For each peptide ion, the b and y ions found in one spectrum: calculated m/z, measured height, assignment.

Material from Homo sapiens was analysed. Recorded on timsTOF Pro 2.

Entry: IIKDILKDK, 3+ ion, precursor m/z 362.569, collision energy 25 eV
262.1397 91 y2
390.2347 100 y3
430.2660 44 y7^2
470.2973 59 b4
486.8080 91 y8^2
503.3188 69 y4
583.3813 33 b5
616.4028 44 y5
731.4298 35 y6
859.5247 65 y7

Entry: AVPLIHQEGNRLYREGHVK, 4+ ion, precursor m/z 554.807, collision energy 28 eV
729.3840 100 y12^2
746.4070 69 b13^2
793.4133 65 y13^2
861.9427 53 y14^2
888.4686 72 y7
918.4848 83 y15^2

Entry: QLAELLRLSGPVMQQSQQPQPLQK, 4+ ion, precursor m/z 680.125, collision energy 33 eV
242.1499 67 b2
313.1870 52 b3
527.2880 48 y9^2
655.3466 100 y11^2
818.9274 42 y14^2
838.4781 26 y7
947.4962 63 y17^2
1081.6365 30 b10
1165.6179 14 b21^2
1203.1521 48 y21^2

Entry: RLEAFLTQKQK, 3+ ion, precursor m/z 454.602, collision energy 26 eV
270.1924 14 b2
275.1714 17 y2
373.2320 16 y6^2
399.2350 11 b3
403.2664 25 y3
470.2722 51 b4
482.2847 18 y8^2
531.3250 12 y4
603.3481 17 y10^2
608.3458 15 b10^2
617.3406 100 b5
632.3726 39 y5
730.4246 24 b6
745.4567 33 y6
831.4723 20 b7
892.5251 14 y7
959.5309 10 b8
963.5622 9 y8
1087.6259 7 b9